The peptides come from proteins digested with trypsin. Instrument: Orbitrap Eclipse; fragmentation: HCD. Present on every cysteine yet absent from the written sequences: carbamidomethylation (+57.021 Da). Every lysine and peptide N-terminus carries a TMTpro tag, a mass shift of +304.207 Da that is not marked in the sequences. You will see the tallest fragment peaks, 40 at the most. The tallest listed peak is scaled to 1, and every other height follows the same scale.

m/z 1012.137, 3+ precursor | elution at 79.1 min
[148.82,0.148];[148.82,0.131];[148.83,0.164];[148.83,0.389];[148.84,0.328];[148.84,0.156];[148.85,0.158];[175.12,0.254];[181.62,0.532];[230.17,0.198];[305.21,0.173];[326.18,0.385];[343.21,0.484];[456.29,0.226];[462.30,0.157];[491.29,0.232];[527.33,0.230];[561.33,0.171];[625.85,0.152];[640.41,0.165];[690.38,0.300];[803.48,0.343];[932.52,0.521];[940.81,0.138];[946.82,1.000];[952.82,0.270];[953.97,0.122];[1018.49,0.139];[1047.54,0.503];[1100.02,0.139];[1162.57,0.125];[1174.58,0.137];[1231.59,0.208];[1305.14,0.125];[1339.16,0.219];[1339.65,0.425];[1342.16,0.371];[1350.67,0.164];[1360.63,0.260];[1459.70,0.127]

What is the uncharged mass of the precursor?
Taking the proton mass 1.00728 off the m/z and then multiplying by 3 gives 3033.389 Da.

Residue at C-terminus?
It is arginine (R).

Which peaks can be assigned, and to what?
y1 +R	175.12
y3 +PA	343.21
y4 +L	456.29
y5 +A	527.33
y6 +L	640.41
y7 +Y	803.48
y8 +E	932.52
y9 +D	1047.54
y10 +D	1162.57
b1 +W	491.29
b2^2 +K	462.30
y3-NH3	326.18
y11-H3PO4	1231.59
y12-H3PO4	1360.63
b4-H3PO4^2	561.33
b5-H3PO4^2	625.85
b6-H2O	1459.70
b6-H3PO4^2	690.38
intact tag	305.21

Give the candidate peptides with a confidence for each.
WKS[Phospho]EEEVES[Phospho]DDEYLALPAR (very strong)